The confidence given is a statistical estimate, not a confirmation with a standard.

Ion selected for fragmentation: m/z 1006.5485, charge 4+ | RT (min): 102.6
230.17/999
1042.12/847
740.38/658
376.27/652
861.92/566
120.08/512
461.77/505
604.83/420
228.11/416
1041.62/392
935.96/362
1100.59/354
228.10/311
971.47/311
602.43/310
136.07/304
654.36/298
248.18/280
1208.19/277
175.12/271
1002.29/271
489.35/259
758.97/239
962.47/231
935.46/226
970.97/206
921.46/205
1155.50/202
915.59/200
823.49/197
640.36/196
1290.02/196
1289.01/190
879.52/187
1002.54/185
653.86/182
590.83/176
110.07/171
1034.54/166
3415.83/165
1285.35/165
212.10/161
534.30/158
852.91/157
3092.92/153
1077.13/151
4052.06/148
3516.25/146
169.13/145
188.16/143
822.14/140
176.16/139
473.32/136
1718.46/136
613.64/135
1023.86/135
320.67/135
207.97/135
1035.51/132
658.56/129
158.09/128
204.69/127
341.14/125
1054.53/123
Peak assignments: 120.08 [immonium F], 136.07 [immonium Y], 230.17 [whole tag], 376.27 [y_1], 461.77 [b_4^2], 489.35 [y_2], 602.43 [y_3], 604.83 [b_7^2], 654.36 [b_8^2], 740.38 [b_10^2], 852.91 [b_13-H2O^2], 861.92 [b_13^2], 879.52 [y_11^2], 915.59 [y_6], 935.46 [b_14^2], 935.96 [b_14^2+i], 970.97 [b_15^2], 971.47 [b_15^2+i], 1041.62 [y_14^2], 1042.12 [y_14^2+i], 1077.13 [y_15^2]
Proposed sequence: [+229.1629]-YGK[+229.1629]DATNVGDEGGFAPNILENK[+229.1629]EALELLK[+229.1629] selected as M+1
Confidence: highly likely
Modified residues: a TMT 6/10/11-plex tag on the N-terminus, a TMT 6/10/11-plex tag on K3, a TMT 6/10/11-plex tag on K22 and a TMT 6/10/11-plex tag on K29
Calculated monoisotopic mass: 4021.2183 Da
Cleavages seen: 12 of 28
Protein match: Alpha-enolase (Eno1, P17182)
Residues: 200-228

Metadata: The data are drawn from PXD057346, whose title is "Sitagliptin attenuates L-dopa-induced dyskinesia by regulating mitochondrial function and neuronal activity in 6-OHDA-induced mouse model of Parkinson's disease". This one is from Mus musculus. The sample: run type: fraction series; material: striatum; mixed conditions: vehicle + L-dopa and sitagliptin + L-dopa; fraction: fraction 07. The peptides come from proteins digested with trypsin. Measured on Orbitrap Exploris 240 (HCD).